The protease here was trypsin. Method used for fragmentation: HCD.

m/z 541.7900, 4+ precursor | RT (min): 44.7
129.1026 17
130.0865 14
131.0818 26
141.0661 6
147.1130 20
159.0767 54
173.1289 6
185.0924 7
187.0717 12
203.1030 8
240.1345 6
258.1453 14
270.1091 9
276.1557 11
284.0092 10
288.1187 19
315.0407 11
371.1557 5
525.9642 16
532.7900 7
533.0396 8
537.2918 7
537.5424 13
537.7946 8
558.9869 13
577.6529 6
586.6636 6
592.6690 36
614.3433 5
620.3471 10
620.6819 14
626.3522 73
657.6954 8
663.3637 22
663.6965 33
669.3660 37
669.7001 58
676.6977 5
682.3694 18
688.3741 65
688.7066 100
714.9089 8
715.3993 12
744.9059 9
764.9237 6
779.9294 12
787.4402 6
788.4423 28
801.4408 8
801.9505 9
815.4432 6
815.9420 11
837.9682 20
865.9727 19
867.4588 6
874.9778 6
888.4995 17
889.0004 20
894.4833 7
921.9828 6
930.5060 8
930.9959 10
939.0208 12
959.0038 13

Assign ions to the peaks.
- 129.10: y(1)-H2O
- 130.09: y(1)-NH3
- 131.08: a(2)
- 141.07: b(2)-H2O
- 147.11: y(1)
- 159.08: b(2)
- 185.09: int TT-H2O
- 187.07: int GE
- 203.10: int TT
- 258.15: y(2)-H2O
- 270.11: b(3)-H2O
- 276.16: y(2)
- 288.12: b(3)
- 371.16: b(4)-H2O
- 525.96: y(13)^3
- 537.29: p-H2O^4
- 537.54: p-NH3^4
- 537.79: p-NH3^4 13C
- 558.99: y(14)^3
- 592.67: y(15)^3
- 626.35: y(16)^3
- 669.37: y(17)^3
- 669.70: y(17)^3 13C
- 688.37: y(18)^3
- 688.71: y(18)^3 13C
- 714.91: y(12)^2
- 779.93: y(13)-NH3^2
- 788.44: y(13)^2
- 888.50: y(15)^2
- 889.00: y(15)^2 13C
- 930.51: y(16)-NH3^2
- 939.02: y(16)^2

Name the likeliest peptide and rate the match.
TGETTVFSVGRFRVTHIEK, good, 90%

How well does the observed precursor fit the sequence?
-5.9 ppm, based on a calculated m/z of 541.7932.